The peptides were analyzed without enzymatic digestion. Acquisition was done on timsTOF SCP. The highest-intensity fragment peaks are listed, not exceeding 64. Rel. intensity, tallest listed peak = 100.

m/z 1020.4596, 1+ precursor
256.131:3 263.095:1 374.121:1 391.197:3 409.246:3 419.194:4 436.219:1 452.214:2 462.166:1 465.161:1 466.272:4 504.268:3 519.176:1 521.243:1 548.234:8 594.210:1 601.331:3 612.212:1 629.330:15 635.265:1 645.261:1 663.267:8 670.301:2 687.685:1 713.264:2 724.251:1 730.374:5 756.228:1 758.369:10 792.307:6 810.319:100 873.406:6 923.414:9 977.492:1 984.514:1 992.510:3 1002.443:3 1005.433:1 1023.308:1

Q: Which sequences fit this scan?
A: PLPTGYEDE (almost certain)

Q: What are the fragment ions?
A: 810.319 = y7; 629.330 = b6; 758.369 = b7; 923.414 = y8; 663.267 = PTGYED internal; 548.234 = PTGYE internal; 792.307 = y7-H2O; 873.406 = b8; 730.374 = a7; 466.272 = b5; 419.194 = PTGY internal; 601.331 = a6; 1002.443 = parent-H2O; 409.246 = b4; 256.131 = PTG internal; 713.264 = y6; 263.095 = y2; 594.210 = y5-H2O; 465.161 = GYED internal; 612.212 = y5; 374.121 = y3-H2O

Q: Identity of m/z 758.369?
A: The peak at m/z 758.369 is the ion b7, which here means the first 7 residues (PLPTGYE), charge 1+.

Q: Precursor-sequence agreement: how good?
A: Theoretical m/z 1020.4520; mass error +7.4 ppm.

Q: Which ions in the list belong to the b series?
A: b4, b5, b6, b7 and b8.

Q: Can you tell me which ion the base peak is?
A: The peak at m/z 810.319 belongs to y7, i.e. the last 7 residues (PTGYEDE), charge 1+.